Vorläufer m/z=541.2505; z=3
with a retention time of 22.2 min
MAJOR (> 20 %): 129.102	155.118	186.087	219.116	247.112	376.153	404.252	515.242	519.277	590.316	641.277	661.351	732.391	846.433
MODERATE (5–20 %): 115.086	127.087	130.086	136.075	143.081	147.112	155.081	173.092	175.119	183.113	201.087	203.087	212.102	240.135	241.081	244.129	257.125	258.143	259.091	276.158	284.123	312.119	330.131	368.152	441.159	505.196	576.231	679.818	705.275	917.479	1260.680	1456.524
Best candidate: M(+15.99)VEEAEANAAADKEK
Posterior probability: 0.99
Lower-ranked matches: n/a
Elemental formula: C65H108N18O28S
Monoisotopic mass: 1620.7301 Da
Share of listed intensity explained: 83%
Cleavages seen: 13 of 14
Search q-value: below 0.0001
Organism: Phaeocystis antarctica
Observed mass: 1620.730 Da
Order taken from the database: M1-V2
Ions assigned: 219.116 (a_2); 661.351 (y_6); 590.316 (y_5); 129.102 (y_1-H2O); 846.433 (y_8); 732.391 (y_7); 247.112 (b_2); 404.252 (y_3); 186.087 (int(AN)); 376.153 (b_3); 519.277 (y_4); 641.277 (b_6-CH4SO); 515.242 (y_10-NH3(2+)); 201.087 (int(EA)); 705.275 (b_6); 147.112 (y_1); 917.479 (y_9); 330.131 (int(EEA)); 143.081 (int(AA)); 312.119 (int(EEA-H2O)); 576.231 (b_5); 505.196 (b_4); 244.129 (int(DK)); 259.091 (int(EE)); 258.143 (y_2-H2O); 173.092 (int(EA-CO)); 241.081 (int(EE-H2O)); 257.125 (int(ANA)); 276.158 (y_2); 115.086 (int(AA-CO)); 183.113 (b_2-CH4SO); 130.086 (y_1-NH3)

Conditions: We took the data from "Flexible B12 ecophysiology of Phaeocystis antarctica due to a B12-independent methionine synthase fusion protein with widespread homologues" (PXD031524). The sample comes from Phaeocystis antarctica. Proteolysis: trypsin. Instrument for these spectra: Q Exactive.